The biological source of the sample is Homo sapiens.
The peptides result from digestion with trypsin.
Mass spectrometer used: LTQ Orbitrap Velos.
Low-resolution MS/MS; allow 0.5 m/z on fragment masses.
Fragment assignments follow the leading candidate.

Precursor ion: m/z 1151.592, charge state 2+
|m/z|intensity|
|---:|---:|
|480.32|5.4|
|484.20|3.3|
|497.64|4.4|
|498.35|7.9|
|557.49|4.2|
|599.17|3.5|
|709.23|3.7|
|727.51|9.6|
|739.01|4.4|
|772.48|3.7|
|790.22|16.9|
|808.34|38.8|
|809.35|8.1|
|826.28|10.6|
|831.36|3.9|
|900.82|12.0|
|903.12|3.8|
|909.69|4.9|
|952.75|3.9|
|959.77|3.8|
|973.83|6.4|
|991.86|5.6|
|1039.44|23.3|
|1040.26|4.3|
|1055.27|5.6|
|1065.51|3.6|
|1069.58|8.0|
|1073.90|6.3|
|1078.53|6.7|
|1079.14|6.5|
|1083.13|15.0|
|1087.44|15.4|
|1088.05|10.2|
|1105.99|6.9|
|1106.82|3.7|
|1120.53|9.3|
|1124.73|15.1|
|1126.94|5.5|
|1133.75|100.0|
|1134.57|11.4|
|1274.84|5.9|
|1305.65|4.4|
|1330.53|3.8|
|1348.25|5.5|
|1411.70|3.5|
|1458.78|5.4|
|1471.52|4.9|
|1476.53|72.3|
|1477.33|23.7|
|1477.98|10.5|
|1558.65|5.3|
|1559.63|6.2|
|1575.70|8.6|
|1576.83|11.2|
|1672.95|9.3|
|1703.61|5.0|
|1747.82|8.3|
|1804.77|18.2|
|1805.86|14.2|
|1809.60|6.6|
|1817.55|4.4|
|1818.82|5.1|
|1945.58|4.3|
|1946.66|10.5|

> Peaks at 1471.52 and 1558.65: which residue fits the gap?
Peak-to-peak difference 87.13; matches serine (S), residue mass 87.03.

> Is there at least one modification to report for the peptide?
Yes, report carbamidomethylation on C11 and carbamidomethylation on C15.

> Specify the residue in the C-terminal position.
That is lysine (K).

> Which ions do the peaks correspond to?
y7	831.36
y12	1476.53
y12 2+	739.01
y13 +V	1575.70
y15 +TK	1804.77
y15 2+	903.12
y18 2+ +TGD	1039.44
y19 2+ +S	1083.13
b6	599.17
b8 +KV	826.28
b13	1471.52
b14 +S	1558.65
b16 +C[Carbamidomethyl]V	1817.55
y12-H2O	1458.78
b7-H2O	709.23
b8-H2O	808.34
y12 iso1	1477.33
b14 iso1	1559.63
y15 iso1	1805.86

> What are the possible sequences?
HSTGDTKVPFC[Carbamidomethyl]LQSC[Carbamidomethyl]VKPLK
Posterior probability: 99%

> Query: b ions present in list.
b6, b8, b13, b14 and b16.

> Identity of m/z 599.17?
Ion: b6. m/z: 599.17. Corresponds to the first 6 residues (HSTGDT), charge 1+.

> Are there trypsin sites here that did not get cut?
1, located after K7.

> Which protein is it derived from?
Glutaminase kidney isoform, mitochondrial (GLS, O94925), residues 273 to 292.